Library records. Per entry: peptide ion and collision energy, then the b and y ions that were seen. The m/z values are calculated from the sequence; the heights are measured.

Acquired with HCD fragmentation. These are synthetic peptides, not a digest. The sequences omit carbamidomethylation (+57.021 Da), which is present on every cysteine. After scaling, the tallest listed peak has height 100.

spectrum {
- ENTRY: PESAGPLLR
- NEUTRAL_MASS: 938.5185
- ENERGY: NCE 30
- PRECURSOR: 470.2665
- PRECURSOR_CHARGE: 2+
| m/z | интенсивность [%] | отнесение |
| ----- | ----- | ----- |
| 175.119 | 8 | y1 |
| 227.103 | 41 | b2 |
| 249.674 | 2 | y4++ |
| 278.184 | 1 | y5++ |
| 288.203 | 2 | y2 |
| 314.135 | 11 | b3 |
| 357.219 | 3 | y7++ |
| 385.172 | 2 | b4 |
| 442.193 | 1 | b5 |
| 498.340 | 9 | y4 |
| 555.361 | 24 | y5 |
| 626.398 | 16 | y6 |
| 652.330 | 1 | b7 |
| 713.430 | 100 | y7 |
| 842.473 | 44 | y8 |
}

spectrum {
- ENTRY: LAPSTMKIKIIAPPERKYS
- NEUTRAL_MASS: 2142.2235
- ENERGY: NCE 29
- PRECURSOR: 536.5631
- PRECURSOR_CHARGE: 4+
| m/z | интенсивность [%] | отнесение |
| ----- | ----- | ----- |
| 106.050 | 8 | y1 |
| 185.128 | 96 | b2 |
| 199.108 | 3 | y3++ |
| 269.113 | 3 | y2 |
| 277.158 | 3 | y4++ |
| 390.206 | 2 | y6++ |
| 397.208 | 1 | y3 |
| 434.591 | 1 | y11+++ |
| 438.732 | 64 | y7++ |
| 474.251 | 17 | y8++ |
| 485.791 | 3 | b9++ |
| 530.793 | 8 | y9++ |
| 542.333 | 28 | b10++ |
| 553.309 | 2 | y4 |
| 587.335 | 9 | y10++ |
| 651.382 | 4 | y11++ |
| 653.708 | 100 | y17+++ |
| 682.352 | 2 | y5 |
| 771.972 | 2 | y13++ |
| 779.405 | 13 | y6 |
| 876.457 | 36 | y7 |
| 947.495 | 11 | y8 |
| 1060.579 | 3 | y9 |
| 1083.659 | 4 | b10 |
}

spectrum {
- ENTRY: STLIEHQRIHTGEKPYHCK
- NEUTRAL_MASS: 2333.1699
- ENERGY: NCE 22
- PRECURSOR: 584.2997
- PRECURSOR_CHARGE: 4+
| m/z | интенсивность [%] | отнесение |
| ----- | ----- | ----- |
| 147.113 | 9 | y1 |
| 189.087 | 20 | b2 |
| 302.171 | 8 | b3 |
| 352.663 | 16 | y5++ |
| 544.294 | 19 | b14+++ |
| 544.298 | 19 | b5 |
| 551.947 | 7 | y13+++ |
| 597.634 | 23 | y14+++ |
| 608.333 | 11 | b10++ |
| 640.648 | 58 | y15+++ |
| 678.343 | 69 | y16+++ |
| 704.318 | 34 | y5 |
| 716.037 | 100 | y17+++ |
| 730.029 | 10 | b18+++ |
| 751.889 | 8 | b13++ |
| 815.937 | 13 | b14++ |
}

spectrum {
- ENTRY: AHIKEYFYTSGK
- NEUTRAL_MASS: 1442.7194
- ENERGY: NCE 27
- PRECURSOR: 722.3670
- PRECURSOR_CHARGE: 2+
| m/z | интенсивность [%] | отнесение |
| ----- | ----- | ----- |
| 147.113 | 5 | y1 |
| 204.134 | 12 | y2 |
| 209.103 | 100 | b2 |
| 291.166 | 16 | y3 |
| 322.187 | 59 | b3 |
| 392.214 | 14 | y4 |
| 450.282 | 5 | b4 |
| 555.277 | 9 | y5 |
| 561.777 | 2 | y9++ |
| 577.287 | 1 | b9++ |
| 579.325 | 7 | b5 |
| 618.319 | 6 | y10++ |
| 620.803 | 1 | b10++ |
| 686.848 | 24 | y11++ |
| 702.346 | 9 | y6 |
| 742.388 | 5 | b6 |
| 865.409 | 13 | y7 |
| 889.457 | 6 | b7 |
| 994.452 | 28 | y8 |
| 1052.520 | 7 | b8 |
| 1122.547 | 55 | y9 |
| 1153.568 | 6 | b9 |
| 1235.631 | 56 | y10 |
| 1240.600 | 4 | b10 |
| 1297.621 | 3 | b11 |
}

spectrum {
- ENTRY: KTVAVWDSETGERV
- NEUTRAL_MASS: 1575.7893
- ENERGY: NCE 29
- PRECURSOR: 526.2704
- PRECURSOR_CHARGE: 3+
| m/z | интенсивность [%] | отнесение |
| ----- | ----- | ----- |
| 118.086 | 5 | y1 |
| 230.150 | 4 | b2 |
| 230.629 | 1 | y4++ |
| 274.187 | 6 | y2 |
| 281.153 | 13 | y5++ |
| 329.218 | 9 | b3 |
| 343.205 | 3 | b6++ |
| 345.674 | 1 | y6++ |
| 389.190 | 2 | y7++ |
| 400.255 | 15 | b4 |
| 400.719 | 2 | b7++ |
| 403.230 | 8 | y3 |
| 444.235 | 5 | b8++ |
| 460.251 | 72 | y4 |
| 499.324 | 74 | b5 |
| 508.756 | 1 | b9++ |
| 539.744 | 3 | y9++ |
| 559.280 | 2 | b10++ |
| 561.299 | 100 | y5 |
| 685.403 | 14 | b6 |
| 690.342 | 22 | y6 |
| 730.362 | 2 | b13++ |
| 777.374 | 25 | y7 |
| 800.430 | 24 | b7 |
| 887.462 | 9 | b8 |
| 892.401 | 15 | y8 |
| 1016.505 | 7 | b9 |
| 1078.480 | 1 | y9 |
}

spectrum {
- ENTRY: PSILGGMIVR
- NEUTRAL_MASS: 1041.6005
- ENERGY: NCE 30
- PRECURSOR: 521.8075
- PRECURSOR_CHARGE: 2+
| m/z | интенсивность [%] | отнесение |
| ----- | ----- | ----- |
| 175.119 | 5 | y1 |
| 185.092 | 46 | b2 |
| 274.187 | 2 | y2 |
| 298.176 | 46 | b3 |
| 373.223 | 2 | y7++ |
| 387.271 | 2 | y3 |
| 411.260 | 11 | b4 |
| 429.765 | 1 | y8++ |
| 468.282 | 1 | b5 |
| 518.312 | 3 | y4 |
| 525.303 | 1 | b6 |
| 575.333 | 14 | y5 |
| 632.355 | 100 | y6 |
| 656.344 | 1 | b7 |
| 745.439 | 75 | y7 |
| 769.428 | 1 | b8 |
| 858.523 | 31 | y8 |
| 868.496 | 1 | b9 |
| 945.555 | 35 | y9 |
}